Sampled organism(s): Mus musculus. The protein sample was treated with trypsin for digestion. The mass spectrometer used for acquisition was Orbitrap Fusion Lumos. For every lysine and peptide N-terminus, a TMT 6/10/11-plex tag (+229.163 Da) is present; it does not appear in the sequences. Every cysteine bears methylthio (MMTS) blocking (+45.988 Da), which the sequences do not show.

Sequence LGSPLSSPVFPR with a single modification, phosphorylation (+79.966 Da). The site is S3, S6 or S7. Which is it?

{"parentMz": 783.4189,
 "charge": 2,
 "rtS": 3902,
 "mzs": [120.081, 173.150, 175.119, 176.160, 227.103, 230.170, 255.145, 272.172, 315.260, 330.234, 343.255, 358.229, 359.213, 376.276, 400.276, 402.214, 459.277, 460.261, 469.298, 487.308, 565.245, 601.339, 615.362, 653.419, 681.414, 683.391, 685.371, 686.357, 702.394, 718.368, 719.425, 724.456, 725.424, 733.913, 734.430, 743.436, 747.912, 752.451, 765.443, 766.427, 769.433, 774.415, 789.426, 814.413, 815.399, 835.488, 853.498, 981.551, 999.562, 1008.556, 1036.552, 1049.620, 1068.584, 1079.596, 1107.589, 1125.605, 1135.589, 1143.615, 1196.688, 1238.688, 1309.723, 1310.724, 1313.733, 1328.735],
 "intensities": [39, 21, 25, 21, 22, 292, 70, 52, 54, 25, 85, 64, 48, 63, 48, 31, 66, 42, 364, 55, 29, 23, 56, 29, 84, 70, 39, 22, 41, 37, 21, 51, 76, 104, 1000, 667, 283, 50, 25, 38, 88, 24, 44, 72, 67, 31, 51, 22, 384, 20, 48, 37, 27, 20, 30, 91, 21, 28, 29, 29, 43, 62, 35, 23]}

y7 at 789.426 and y9 at 999.562: consistent with S3, not with S6. y6 at 702.394, y7 at 789.426 and y9 at 999.562 will fit S3 but will not fit S7. site: S3 | peptide: LGS[+79.9663]PLSSPVFPR.

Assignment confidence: almost certain, 99%
Fragment matches:
- F immonium, 120.08
- y1, 175.12
- whole tag, 230.17
- y2-17, 255.15
- y2, 272.17
- a1, 315.26
- b1, 343.26
- b2, 400.28
- y3-17, 402.21
- b3-98, 469.30
- y5, 615.36
- y6-17, 685.37
- y6, 702.39
- parent-98^2+, 734.43
- parent-18^2+, 774.42
- y7, 789.43
- b7-98, 853.50
- y9-18, 981.55
- y9, 999.56
- b9-98, 1049.62
- y10-98, 1068.58
- y11-98, 1125.61
- b10-98, 1196.69